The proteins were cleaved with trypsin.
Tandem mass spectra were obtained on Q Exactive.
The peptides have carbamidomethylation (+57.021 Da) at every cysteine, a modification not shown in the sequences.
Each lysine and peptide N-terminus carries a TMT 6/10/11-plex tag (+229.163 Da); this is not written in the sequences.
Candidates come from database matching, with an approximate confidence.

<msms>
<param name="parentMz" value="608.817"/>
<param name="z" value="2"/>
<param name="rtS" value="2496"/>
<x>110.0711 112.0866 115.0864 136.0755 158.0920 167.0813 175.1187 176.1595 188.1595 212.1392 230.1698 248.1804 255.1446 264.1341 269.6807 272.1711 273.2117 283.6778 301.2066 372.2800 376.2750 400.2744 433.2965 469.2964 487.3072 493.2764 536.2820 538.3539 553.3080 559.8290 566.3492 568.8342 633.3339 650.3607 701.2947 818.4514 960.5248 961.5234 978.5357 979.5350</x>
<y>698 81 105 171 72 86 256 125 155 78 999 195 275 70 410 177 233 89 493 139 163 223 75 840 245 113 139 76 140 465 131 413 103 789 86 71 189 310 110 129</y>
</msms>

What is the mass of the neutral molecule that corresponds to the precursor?
In daltons, 1215.619, from (m/z − 1.00728) × 2.

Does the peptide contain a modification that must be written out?
Yes. To report: phosphorylation on S3.

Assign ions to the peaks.
  230.1698 intact tag
  469.2964 b(3)-H3PO4
  650.3607 y(6)
  301.2066 b(1)
  559.8290 prec-H3PO4 2+
  255.1446 y(2)-NH3
  175.1187 y(1)
  273.2117 a(1)
  400.2744 b(2)
  272.1711 y(2)
  553.3080 y(5)
  372.2800 a(2)
  536.2820 y(5)-NH3
  566.3492 b(4)-H3PO4
  633.3339 y(6)-NH3
  112.0866 imm R-NH3
  158.0920 y(1)-NH3
  818.4514 y(8)-H3PO4

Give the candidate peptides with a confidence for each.
1. AVS[+79.9663]PPPSPR | confident, 99%

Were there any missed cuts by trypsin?
No site was missed.

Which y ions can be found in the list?
y1, y2, y5 and y6.

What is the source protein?
Trinucleotide repeat-containing gene 18 protein (TNRC18, O15417), residues 989 to 997.